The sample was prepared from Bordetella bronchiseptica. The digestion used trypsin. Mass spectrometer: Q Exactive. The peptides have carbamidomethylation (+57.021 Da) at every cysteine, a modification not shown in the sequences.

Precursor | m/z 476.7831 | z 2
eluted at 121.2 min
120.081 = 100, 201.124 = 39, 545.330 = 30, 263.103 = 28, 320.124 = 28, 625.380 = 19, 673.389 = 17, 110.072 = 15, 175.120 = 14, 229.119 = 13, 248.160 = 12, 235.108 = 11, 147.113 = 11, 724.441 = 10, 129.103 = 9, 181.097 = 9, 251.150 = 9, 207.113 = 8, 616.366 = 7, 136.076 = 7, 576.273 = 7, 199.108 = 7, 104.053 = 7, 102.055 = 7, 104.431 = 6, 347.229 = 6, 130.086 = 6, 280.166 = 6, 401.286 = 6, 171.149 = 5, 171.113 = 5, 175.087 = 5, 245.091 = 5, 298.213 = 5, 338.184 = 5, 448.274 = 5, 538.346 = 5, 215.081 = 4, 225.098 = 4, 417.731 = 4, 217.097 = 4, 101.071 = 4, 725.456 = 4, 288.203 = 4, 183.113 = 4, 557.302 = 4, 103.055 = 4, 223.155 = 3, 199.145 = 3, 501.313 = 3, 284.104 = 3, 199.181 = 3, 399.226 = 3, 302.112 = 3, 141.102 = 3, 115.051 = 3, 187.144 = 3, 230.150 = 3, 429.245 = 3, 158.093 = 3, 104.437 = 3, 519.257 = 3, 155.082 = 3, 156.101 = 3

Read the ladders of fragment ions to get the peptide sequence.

The precursor has m/z 476.7831 and charge 2+, which gives a neutral mass of 951.552 Da.

y ladder as read from the C-terminus, with water plus a proton (19.018) as the base:
y1 175.120: +156.102 = R
y2 288.203: +113.083 = L/I
y3 401.286: +113.083 = L/I
y4 538.346: +137.060 = H
y5 625.380: +87.034 = S
y6 724.441: +99.061 = V
Delta (MH+ - last y): 228.12 = a gap that could be D + L/I, or E + V

Reading, N- to C-terminus: [gap 228.12]VSHLLR (unresolved stretches are given as masses). L stands for leucine or isoleucine, which have the same mass.

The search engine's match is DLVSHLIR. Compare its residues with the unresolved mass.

DL accounts for the 228.12 gap (calc. 228.111).
The peptide's calculated mass is 951.550 Da.

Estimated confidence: 99%
Marked peaks:
y1: 175.120
y2: 288.203
y3: 401.286
y4: 538.346
y5: 625.380
y6: 724.441
b2: 229.119
y1-NH3: 158.093
a2: 201.124
internal SHL: 338.184
imm(H): 110.072